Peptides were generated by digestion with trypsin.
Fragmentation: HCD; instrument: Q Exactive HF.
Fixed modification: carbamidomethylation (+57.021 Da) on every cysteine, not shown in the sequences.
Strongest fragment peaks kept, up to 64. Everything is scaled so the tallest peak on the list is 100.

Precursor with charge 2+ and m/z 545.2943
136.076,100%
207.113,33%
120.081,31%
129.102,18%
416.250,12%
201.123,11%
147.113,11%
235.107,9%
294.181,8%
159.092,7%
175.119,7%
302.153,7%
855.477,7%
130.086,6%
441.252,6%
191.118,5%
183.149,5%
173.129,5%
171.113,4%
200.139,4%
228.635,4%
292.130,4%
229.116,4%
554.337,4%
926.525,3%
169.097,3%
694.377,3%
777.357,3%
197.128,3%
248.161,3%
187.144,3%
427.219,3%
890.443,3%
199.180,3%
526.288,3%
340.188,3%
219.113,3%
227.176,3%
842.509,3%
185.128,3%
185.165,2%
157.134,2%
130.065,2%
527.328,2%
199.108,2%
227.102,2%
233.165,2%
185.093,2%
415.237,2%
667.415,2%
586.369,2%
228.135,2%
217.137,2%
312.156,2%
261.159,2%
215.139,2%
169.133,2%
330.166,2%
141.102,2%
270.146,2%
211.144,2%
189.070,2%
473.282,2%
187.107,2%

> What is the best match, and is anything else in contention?
YAGMILFFK, confident, 99%

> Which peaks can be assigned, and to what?
imm(Y) 136.076, a(2) 207.113, imm(F) 120.081, y(1)-H2O 129.102, y(1) 147.113, b(2) 235.107, y(2) 294.181, internal GMI 302.153, y(7) 855.477, y(1)-NH3 130.086, y(3) 441.252, b(3) 292.130, y(4) 554.337, y(8) 926.525, internal IL-CO 199.180, internal IL 227.176, internal LF-CO 233.165, internal GMIL 415.237, y(5) 667.415, internal LF 261.159, internal GM 189.070

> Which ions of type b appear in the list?
b2 and b3.

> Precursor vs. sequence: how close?
The expected m/z is 545.2937, making the error +1.1 ppm.

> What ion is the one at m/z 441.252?
The ion observed at m/z 441.252 is y(3). It represents the last 3 residues (FFK), charge 1+.

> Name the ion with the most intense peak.
That peak, m/z 136.076, is imm(Y): the immonium ion of tyrosine.